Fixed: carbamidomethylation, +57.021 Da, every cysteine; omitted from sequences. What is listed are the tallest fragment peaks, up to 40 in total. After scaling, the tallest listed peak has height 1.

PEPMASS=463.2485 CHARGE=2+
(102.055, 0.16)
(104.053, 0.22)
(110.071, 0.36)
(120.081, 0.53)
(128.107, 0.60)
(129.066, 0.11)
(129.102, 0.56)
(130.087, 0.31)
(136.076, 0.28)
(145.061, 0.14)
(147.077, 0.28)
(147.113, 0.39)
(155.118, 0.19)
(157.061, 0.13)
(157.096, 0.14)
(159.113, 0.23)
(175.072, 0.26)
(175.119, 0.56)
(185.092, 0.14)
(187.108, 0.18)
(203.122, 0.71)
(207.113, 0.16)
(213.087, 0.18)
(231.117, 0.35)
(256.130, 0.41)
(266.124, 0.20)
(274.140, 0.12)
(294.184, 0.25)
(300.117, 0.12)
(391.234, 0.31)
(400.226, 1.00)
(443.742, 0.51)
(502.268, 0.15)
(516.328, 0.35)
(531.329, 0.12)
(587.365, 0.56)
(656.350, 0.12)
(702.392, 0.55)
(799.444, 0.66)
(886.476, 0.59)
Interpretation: (ac)-LNHQPFK
Confidence: 75%
Neutral mass: 924.482 Da
Ions assigned: 147.11 -> y1; 294.18 -> y2; 391.23 -> y3; 656.35 -> y5; 129.10 -> y1-18; 130.09 -> y1-17; 502.27 -> y4-17; 128.11 -> a1; 110.07 -> imm(H); 120.08 -> imm(F)

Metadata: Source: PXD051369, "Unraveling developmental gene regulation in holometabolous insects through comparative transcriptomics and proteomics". Material from Bombyx mori was analysed. Peptides were generated by digestion with trypsin. Instrument: Orbitrap Exploris 480; fragmentation: HCD.